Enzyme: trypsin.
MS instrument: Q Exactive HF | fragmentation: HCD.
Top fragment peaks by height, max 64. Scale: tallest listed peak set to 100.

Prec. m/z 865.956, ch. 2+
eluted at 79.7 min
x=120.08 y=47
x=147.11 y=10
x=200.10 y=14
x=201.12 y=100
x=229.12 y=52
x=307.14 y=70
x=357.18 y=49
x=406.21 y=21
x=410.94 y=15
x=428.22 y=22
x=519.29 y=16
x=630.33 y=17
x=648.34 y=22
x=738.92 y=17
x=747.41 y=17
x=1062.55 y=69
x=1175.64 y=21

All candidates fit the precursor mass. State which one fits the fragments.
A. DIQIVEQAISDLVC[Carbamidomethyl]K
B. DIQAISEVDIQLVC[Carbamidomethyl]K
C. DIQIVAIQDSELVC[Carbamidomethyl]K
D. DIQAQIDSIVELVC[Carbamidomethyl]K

Option: D; peptide: DIQAQIDSIVELVC[Carbamidomethyl]K.

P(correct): 99%
Assignments:
- 147.11: y1
- 307.14: y2
- 406.21: y3
- 519.29: y4
- 648.34: y5
- 747.41: y6
- 1062.55: y9
- 1175.64: y10
- 229.12: b2
- 357.18: b3
- 428.22: b4
- 630.33: y5-H2O
- 201.12: a2
- 200.10: internal-QA